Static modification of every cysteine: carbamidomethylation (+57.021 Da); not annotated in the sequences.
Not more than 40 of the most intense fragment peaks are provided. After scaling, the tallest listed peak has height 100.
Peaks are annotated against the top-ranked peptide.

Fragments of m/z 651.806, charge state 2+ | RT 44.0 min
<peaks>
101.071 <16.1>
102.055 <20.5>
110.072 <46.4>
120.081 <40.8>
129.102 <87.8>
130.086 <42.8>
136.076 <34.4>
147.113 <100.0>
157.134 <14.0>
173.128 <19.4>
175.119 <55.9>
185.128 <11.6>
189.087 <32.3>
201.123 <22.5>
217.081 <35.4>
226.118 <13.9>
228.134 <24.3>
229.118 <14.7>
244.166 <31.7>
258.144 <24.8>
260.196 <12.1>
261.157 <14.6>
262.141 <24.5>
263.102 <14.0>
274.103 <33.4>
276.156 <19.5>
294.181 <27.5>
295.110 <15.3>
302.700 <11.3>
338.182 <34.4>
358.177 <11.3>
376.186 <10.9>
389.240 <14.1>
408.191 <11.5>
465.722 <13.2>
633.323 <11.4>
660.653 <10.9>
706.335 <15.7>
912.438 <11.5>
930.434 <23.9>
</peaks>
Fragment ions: 147.113 = y1, 262.141 = y2, 706.335 = y6, 930.434 = y8, 465.722 = y8++, 217.081 = b2, 274.103 = b3, 129.102 = y1-H2O, 130.086 = y1-NH3, 189.087 = a2, 102.055 = immonium E, 110.072 = immonium H
Candidates: {"SEGVSHAMELDK": "99%"}
Organism: Caenorhabditis elegans
Precursor neutral mass: 1301.597 Da

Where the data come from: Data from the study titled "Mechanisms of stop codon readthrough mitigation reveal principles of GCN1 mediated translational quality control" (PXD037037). Organisms in this study: Caenorhabditis elegans and Homo sapiens. The peptides result from digestion with trypsin. Which instrument and fragmentation? Q Exactive HF and HCD.